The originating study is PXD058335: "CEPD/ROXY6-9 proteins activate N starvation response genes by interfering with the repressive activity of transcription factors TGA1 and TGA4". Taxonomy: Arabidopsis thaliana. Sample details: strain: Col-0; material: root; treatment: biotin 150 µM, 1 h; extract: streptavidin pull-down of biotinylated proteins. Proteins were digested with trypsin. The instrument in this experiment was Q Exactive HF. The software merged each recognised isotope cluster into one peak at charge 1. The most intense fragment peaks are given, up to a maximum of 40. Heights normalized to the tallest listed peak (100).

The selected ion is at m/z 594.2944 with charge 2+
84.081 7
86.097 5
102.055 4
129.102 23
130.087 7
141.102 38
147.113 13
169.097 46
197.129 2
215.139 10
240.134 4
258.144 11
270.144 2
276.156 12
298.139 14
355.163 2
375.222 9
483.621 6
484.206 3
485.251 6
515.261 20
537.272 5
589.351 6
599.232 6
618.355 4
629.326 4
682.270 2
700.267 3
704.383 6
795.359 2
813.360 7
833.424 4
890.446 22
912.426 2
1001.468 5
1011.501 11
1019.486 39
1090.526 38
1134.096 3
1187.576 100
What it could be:
1. PAEGEDTLVEK - 99%
Mods: none | Elemental formula: C50H82N12O21 | Monoisotopic mass: 1186.5717 Da | Error: +2.1 ppm | Share of listed intensity explained: 87% | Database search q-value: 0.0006 | Neutral mass: 1186.574 Da | Termini: one end was not made by the enzyme
Assignments:
84.081 7 K-NH3 immonium
86.097 5 L/I immonium
102.055 4 E immonium
129.102 23 y1-H2O
130.087 7 y1-NH3
141.102 38 a2
147.113 13 y1
169.097 46 b2
197.129 2 int. TL-H2O
215.139 10 int. TL
240.134 4 unassigned
258.144 11 y2-H2O
270.144 2 a3
276.156 12 y2
298.139 14 b3
355.163 2 b4
375.222 9 y3
483.621 6 unassigned
484.206 3 b5
485.251 6 unassigned
515.261 20 unassigned
537.272 5 unassigned
589.351 6 y5
599.232 6 b6
618.355 4 unassigned
629.326 4 unassigned
682.270 2 b7-H2O
700.267 3 unassigned
704.383 6 y6
795.359 2 b8-H2O
813.360 7 b8
833.424 4 y7
890.446 22 y8
912.426 2 b9
1001.468 5 y9-H2O
1011.501 11 unassigned
1019.486 39 y9
1090.526 38 y10
1134.096 3 unassigned
1187.576 100 prec